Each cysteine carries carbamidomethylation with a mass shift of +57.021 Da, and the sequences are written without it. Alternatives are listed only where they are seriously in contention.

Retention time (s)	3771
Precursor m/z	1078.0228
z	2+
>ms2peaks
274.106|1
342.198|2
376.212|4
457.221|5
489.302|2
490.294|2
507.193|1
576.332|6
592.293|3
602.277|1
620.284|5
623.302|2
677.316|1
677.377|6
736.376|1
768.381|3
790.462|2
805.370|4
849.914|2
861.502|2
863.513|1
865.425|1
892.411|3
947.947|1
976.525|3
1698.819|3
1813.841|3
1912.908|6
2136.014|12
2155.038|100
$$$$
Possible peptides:
- LEVDYGQSSAEDALTSLTQK 99%
Chemical formula: C91H147N23O37
Precursor mass error: -0.8 ppm
Bonds covered: 14 of 19
Precursor neutral mass: 2154.031 Da
Order taken from the database: L1-E2, S9-E11, T18-K20
Assigned peaks: y3 376.212; y4 489.302; y5 576.332; y6 677.377; y7 790.462; y8 861.502; y9 976.525; y15²⁺ 768.381; y16 1698.819; y16²⁺ 849.914; y17 1813.841; y18 1912.908; b3 342.198; b4 457.221; b5 620.284; b6 677.316; b7 805.370; b8 892.411; y18-H2O²⁺ 947.947; b5-H2O 602.277; a5 592.293; precursor 2155.038

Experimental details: Enzyme used for proteolysis: trypsin.